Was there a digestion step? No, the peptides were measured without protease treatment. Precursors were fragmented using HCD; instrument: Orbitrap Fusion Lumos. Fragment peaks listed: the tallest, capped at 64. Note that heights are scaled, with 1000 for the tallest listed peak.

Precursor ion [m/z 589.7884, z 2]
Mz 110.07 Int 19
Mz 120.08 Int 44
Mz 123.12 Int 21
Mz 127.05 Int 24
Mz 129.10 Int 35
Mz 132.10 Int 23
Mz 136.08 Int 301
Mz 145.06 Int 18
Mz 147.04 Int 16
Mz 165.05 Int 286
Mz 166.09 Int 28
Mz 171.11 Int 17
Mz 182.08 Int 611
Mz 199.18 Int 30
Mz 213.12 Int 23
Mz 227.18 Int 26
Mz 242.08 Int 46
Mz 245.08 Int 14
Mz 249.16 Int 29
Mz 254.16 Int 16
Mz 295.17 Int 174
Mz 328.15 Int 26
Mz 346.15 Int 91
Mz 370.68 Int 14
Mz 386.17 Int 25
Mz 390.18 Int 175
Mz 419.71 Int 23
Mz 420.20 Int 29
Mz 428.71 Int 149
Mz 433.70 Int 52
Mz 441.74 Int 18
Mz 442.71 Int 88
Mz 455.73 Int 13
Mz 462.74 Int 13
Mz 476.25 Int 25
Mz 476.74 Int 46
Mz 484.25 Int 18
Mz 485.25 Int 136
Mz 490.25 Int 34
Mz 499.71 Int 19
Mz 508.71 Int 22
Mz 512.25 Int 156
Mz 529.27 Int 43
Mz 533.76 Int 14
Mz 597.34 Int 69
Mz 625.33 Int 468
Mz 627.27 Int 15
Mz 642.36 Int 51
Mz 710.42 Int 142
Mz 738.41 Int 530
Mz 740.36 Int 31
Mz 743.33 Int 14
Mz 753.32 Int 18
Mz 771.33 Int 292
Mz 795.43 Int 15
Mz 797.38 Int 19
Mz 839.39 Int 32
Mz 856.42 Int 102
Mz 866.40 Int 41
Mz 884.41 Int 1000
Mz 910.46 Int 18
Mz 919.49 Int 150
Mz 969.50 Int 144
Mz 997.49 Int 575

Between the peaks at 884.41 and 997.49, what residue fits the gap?
Gap: 113.08 | Match: leucine or isoleucine (L/I) | Residue mass: 113.08

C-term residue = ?
It is tyrosine (Y).

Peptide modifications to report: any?
No modifications to list.

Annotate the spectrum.
182.08 -> y1 +Y; 295.17 -> y2 +L; 919.49 -> y7; 145.06 -> b2 +GS; 771.33 -> b7; 386.17 -> b7(2+); 884.41 -> b8 +L; 442.71 -> b8(2+); 997.49 -> b9 +L; 127.05 -> b2-H2O; 242.08 -> b3-H2O; 753.32 -> b7-H2O; 866.40 -> b8-H2O; 433.70 -> b8-H2O(2+); 490.25 -> b9-H2O(2+); 743.33 -> a7; 856.42 -> a8; 969.50 -> a9; 199.18 -> int. LL-CO; 227.18 -> int. LL; 254.16 -> int. PR; 512.25 -> int. PREE; 625.33 -> int. PREEL; 738.41 -> int. PREELL; 136.08 -> immonium Y

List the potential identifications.
1. GSDPREELLY 0.99

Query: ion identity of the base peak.
The peak at m/z 884.41 belongs to b8, i.e. the first 8 residues (GSDPREEL), charge 1+.